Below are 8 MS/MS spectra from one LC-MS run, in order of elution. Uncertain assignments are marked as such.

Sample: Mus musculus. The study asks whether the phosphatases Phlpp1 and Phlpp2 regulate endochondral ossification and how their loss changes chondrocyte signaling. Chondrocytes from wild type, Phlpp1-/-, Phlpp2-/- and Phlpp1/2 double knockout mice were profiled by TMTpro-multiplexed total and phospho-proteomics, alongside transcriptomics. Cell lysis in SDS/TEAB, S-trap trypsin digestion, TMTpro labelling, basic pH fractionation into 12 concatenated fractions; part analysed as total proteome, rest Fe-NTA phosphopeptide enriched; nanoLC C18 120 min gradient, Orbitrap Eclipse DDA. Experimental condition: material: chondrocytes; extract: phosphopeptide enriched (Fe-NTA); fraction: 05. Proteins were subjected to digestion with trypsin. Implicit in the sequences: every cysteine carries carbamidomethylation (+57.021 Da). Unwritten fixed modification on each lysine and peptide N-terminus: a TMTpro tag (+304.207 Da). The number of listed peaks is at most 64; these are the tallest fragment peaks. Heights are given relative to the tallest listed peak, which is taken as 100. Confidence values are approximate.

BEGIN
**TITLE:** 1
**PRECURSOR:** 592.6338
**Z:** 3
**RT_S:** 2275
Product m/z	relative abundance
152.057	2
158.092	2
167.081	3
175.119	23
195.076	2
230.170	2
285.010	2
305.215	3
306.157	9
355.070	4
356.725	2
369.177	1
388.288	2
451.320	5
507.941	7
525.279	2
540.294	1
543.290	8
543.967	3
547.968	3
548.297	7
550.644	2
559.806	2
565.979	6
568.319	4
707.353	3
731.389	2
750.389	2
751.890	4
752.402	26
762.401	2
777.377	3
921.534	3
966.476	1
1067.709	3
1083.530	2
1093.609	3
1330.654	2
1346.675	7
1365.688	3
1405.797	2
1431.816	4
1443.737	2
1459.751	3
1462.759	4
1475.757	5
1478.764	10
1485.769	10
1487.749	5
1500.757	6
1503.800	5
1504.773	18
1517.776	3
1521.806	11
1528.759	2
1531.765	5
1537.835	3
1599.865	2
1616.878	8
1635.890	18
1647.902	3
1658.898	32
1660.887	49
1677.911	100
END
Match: RSFSS[Phospho]QRPGVDR
How sure: very weak
Alternative assignments: RS[Phospho]FSSQRPGVDR, very weak; RSFS[Phospho]SQRPGVDR, very weak
Positional isomers that this scan does not fully resolve.
Fragment assignments (top candidate): 158.09 = y1-NH3; 175.12 = y1; 305.22 = tag ion; 525.28 = y5-H2O; 543.29 = y5; 568.32 = b7-H3PO4^2+; 752.40 = b11-H3PO4^2+; 1330.65 = b8; 1503.80 = b11-H3PO4

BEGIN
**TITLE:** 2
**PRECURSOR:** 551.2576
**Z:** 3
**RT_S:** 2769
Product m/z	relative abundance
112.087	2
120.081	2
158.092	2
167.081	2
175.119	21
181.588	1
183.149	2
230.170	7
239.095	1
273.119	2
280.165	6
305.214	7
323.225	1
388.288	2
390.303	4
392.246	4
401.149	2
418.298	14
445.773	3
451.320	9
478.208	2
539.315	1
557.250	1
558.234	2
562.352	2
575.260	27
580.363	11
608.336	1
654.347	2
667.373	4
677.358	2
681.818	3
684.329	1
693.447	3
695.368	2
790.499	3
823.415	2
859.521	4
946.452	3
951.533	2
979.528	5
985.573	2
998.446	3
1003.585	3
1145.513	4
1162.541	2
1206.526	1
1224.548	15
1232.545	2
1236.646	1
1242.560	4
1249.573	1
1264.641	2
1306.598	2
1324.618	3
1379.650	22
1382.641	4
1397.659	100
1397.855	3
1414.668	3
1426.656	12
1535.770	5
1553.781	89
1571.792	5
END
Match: SFS[Phospho]SQRPGMDR
How sure: strong
Alternative assignments: SFSS[Phospho]QRPGMDR, very weak
Positional isomers that this scan does not fully resolve.
Fragment assignments (top candidate): 112.09 = imm. R-NH3; 120.08 = imm. F; 158.09 = y1-NH3; 175.12 = y1; 273.12 = y2-NH3; 305.21 = tag ion; 392.25 = b1; 401.15 = internal-PGMD; 478.21 = y4; 539.32 = b2; 557.25 = y5-H2O; 558.23 = y5-NH3; 575.26 = y5; 608.34 = b3-H3PO4; 681.82 = b9^2+; 695.37 = b4-H3PO4; 946.45 = y8; 979.53 = b6-H3PO4; 1162.54 = y10-H3PO4; 1264.64 = b9-H3PO4

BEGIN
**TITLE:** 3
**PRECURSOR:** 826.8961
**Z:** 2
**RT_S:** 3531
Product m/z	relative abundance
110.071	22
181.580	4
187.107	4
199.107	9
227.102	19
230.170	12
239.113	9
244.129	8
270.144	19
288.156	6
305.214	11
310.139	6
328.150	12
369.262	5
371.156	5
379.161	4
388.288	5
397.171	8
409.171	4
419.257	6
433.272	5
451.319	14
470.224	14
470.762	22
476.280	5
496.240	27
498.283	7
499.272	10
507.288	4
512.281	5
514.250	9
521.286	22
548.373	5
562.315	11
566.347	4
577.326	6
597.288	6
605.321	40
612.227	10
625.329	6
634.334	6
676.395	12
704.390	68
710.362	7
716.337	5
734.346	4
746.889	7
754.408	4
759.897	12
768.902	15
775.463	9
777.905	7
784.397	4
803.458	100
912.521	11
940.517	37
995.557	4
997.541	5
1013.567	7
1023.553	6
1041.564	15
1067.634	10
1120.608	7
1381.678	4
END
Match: NGEVVHTPETS[Phospho]V
How sure: moderate
Alternative assignments: NGEVVHTPET[Phospho]SV, very weak
Positional isomers that this scan does not fully resolve.
Fragment assignments (top candidate): 110.07 = imm. H; 187.11 = y2-H3PO4; 199.11 = internal-TP; 227.10 = internal-PE; 239.11 = internal-HT; 288.16 = y3-H3PO4; 305.21 = tag ion; 310.14 = internal-TPE-H2O; 328.15 = internal-TPE; 419.26 = b1; 470.76 = b6^2+; 476.28 = b2; 512.28 = b7-H2O^2+; 514.25 = y5-H3PO4; 521.29 = b7^2+; 577.33 = a3; 605.32 = b3; 612.23 = y5; 625.33 = b9-H2O^2+; 634.33 = b9^2+; 676.40 = a4; 704.39 = b4; 775.46 = a5; 777.91 = precursor-H3PO4^2+; 803.46 = b5; 912.52 = a6; 940.52 = b6; 1013.57 = a7; 1023.55 = b7-H2O; 1041.56 = b7; 1120.61 = b8-H2O

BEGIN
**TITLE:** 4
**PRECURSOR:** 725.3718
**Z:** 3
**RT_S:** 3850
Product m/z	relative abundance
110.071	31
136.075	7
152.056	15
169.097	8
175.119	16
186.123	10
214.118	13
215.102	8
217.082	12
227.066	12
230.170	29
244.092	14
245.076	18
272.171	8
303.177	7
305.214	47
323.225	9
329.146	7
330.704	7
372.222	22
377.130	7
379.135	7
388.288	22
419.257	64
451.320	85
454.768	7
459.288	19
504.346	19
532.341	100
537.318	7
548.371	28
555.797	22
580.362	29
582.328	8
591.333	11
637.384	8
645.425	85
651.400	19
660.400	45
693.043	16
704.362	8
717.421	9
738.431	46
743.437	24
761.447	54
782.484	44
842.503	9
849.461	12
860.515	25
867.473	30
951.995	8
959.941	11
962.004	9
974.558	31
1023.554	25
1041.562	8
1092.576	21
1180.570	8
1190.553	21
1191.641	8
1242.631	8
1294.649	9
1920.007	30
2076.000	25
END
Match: NIIHGS[Phospho]DSVESAEK
How sure: moderate
Alternative assignments: NIIHGSDS[Phospho]VESAEK, very weak
Positional isomers that this scan does not fully resolve.
Fragment assignments (top candidate): 110.07 = imm. H; 217.08 = internal-ES; 305.21 = tag ion; 419.26 = b1; 451.32 = y1; 454.77 = b6-H3PO4^2+; 504.35 = a2; 532.34 = b2; 555.80 = b8-H3PO4^2+; 580.36 = y2; 645.43 = b3; 651.40 = y3; 738.43 = y4; 782.48 = b4; 849.46 = y5-H2O; 867.47 = y5; 1023.55 = b7-H3PO4; 1190.55 = b8-H2O; 1294.65 = y10-H3PO4

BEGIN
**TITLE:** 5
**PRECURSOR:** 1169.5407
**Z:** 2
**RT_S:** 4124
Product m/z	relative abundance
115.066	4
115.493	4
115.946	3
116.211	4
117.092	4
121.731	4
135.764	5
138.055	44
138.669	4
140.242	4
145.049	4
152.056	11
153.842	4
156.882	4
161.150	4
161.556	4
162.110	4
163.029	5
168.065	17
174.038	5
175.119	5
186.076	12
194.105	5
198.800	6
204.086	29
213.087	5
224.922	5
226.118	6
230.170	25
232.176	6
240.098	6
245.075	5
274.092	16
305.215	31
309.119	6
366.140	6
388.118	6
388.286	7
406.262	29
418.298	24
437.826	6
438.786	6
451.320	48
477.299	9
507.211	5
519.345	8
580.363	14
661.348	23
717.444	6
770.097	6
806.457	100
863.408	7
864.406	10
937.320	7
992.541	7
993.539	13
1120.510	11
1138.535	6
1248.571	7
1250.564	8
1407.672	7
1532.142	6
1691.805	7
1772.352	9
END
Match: TAS[Phospho]DSDEQQWPEEK
How sure: moderate
Alternative assignments: TASDS[Phospho]DEQQWPEEK, very weak
Positional isomers that this scan does not fully resolve.
Fragment assignments (top candidate): 305.22 = tag ion; 406.26 = b1; 451.32 = y1; 477.30 = b2; 580.36 = y2; 661.35 = b4-H3PO4; 806.46 = y4; 863.41 = b6-H3PO4; 992.54 = y5; 1120.51 = b8-H3PO4; 1248.57 = b9-H3PO4

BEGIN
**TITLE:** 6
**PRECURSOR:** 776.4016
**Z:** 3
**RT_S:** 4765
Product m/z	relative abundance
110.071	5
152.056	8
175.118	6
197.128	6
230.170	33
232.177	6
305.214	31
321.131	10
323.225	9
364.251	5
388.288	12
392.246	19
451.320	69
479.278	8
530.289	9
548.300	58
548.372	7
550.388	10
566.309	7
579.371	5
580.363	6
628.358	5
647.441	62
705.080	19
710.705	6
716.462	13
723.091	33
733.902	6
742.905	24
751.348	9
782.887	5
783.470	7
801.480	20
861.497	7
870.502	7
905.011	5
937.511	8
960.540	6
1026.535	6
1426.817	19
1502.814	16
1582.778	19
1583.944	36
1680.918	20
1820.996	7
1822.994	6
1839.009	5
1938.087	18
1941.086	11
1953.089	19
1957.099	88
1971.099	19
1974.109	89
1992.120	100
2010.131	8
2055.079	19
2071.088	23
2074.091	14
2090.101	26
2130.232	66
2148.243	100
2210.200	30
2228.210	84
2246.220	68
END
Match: SSS[Phospho]PVTELTARS[Phospho]PVK
How sure: weak
Alternative assignments: SSSPVT[Phospho]ELTARS[Phospho]PVK, very weak
Positional isomers that this scan does not fully resolve.
Fragment assignments (top candidate): 305.21 = tag ion; 364.25 = a1; 392.25 = b1; 451.32 = y1; 479.28 = b2; 548.30 = b3-H3PO4; 550.39 = y2; 579.37 = y8-H3PO4^2+; 628.36 = y8^2+; 647.44 = y3; 716.46 = y4-H3PO4; 1582.78 = b12-H3PO4; 1583.94 = y12-H3PO4

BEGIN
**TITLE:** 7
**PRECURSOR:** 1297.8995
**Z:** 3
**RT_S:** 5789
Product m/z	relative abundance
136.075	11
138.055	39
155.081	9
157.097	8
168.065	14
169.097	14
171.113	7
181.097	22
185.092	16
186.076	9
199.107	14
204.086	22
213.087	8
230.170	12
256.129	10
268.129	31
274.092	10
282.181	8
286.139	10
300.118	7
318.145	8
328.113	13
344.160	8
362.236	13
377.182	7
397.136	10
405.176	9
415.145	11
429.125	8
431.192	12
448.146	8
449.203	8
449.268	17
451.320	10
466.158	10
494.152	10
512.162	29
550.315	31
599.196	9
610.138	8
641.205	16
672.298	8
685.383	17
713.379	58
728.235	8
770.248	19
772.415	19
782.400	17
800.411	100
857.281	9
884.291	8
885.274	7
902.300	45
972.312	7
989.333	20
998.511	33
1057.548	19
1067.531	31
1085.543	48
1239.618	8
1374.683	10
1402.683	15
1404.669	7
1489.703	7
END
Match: GSTYSPTSPGYSPTSPTYSLTSPAISPDDS[Phospho]DEEN
How sure: weak
Alternative assignments: GSTYSPTSPGYSPTSPTYSLTSPAIS[Phospho]PDDSDEEN, very weak
Positional isomers that this scan does not fully resolve.
Fragment assignments (top candidate): 136.08 = imm. Y; 155.08 = internal-PG; 157.10 = internal-SP-CO; 169.10 = internal-PA; 171.11 = internal-PT-CO; 181.10 = internal-PT-H2O; 185.09 = internal-SP; 199.11 = internal-PT; 213.09 = internal-PD; 256.13 = internal-SPA; 268.13 = internal-SPT-H2O; 282.18 = internal-PAI; 286.14 = internal-SPT; 300.12 = internal-SPD; 318.15 = internal-PGY; 328.11 = internal-PDD; 362.24 = b1; 405.18 = internal-SPGY; 415.15 = internal-SPDD; 449.20 = internal-TYSP; 449.27 = b2; 550.32 = b3; 610.14 = internal-PDDS[Phospho]D; 685.38 = a4; 713.38 = b4; 772.42 = a5; 782.40 = b5-H2O; 800.41 = b5; 902.30 = y8-H3PO4; 989.33 = y9-H3PO4; 998.51 = b7; 1057.55 = a8; 1067.53 = b8-H2O; 1085.54 = b8; 1239.62 = b10; 1374.68 = a11; 1402.68 = b11; 1489.70 = b12

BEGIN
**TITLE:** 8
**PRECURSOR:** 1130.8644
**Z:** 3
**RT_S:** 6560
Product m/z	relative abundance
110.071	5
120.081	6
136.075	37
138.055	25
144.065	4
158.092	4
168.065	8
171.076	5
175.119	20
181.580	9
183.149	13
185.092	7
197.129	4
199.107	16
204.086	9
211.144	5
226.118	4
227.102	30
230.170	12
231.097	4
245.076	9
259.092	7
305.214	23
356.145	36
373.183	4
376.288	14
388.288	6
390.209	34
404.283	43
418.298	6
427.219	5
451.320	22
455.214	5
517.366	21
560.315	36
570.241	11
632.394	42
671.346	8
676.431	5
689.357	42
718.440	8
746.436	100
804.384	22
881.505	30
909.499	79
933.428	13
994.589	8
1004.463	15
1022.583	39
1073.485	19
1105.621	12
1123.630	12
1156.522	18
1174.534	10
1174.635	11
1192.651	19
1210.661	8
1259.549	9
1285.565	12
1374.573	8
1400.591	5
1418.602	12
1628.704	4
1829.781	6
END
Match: VLDNYLTSPLPEEVDETS[Phospho]AEDEGISQR
How sure: strong
Fragment assignments: 136.08 = imm. Y; 158.09 = y1-NH3; 175.12 = y1; 183.15 = internal-PL-CO; 185.09 = internal-SP; 199.11 = internal-PE-CO; 211.14 = internal-PL; 227.10 = internal-PE; 231.10 = internal-ET; 245.08 = internal-DE; 259.09 = internal-EE; 305.21 = tag ion; 356.15 = internal-PEE; 373.18 = y3-NH3; 376.29 = a1; 390.21 = y3; 404.28 = b1; 455.21 = internal-PEEV; 517.37 = b2; 560.32 = y5; 570.24 = internal-PEEVD; 632.39 = b3; 671.35 = y6-H2O; 689.36 = y6; 718.44 = a4; 746.44 = b4; 804.38 = y7; 881.51 = a5; 909.50 = b5; 933.43 = y8; 994.59 = a6; 1004.46 = y9; 1022.58 = b6; 1073.49 = y10-H3PO4; 1105.62 = b7-H2O; 1123.63 = b7; 1174.53 = y11-H3PO4; 1192.65 = b8-H2O; 1210.66 = b8; 1418.60 = y13-H3PO4